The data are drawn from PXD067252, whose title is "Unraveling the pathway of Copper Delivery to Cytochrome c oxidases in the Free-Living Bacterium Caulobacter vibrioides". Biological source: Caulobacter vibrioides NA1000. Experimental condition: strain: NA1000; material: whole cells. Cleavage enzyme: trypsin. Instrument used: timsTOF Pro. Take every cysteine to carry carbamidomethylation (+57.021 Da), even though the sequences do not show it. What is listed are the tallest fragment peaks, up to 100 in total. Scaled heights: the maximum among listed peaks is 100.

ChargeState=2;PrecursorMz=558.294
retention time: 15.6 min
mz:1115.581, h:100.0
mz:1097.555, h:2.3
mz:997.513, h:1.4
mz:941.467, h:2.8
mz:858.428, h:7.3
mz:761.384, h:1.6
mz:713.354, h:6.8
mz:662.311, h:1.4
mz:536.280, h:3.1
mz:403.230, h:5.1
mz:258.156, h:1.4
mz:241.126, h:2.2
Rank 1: TRPVSGDLDR
Posterior probability: 0.99
Theoretical neutral mass: 1114.5731 Da | Intensity explained: 96% | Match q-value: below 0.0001 | Species: Caulobacter vibrioides | Order not shown by the fragments: T1-R2, S5-D7, L8-D9
Peak identities: prec 1115.581 | y8 858.428 | b7 713.354 | y3 403.230 | b9 941.467 | b2-NH3 241.126 | y7 761.384 | y6 662.311 | b2 258.156 | y9-NH3 997.513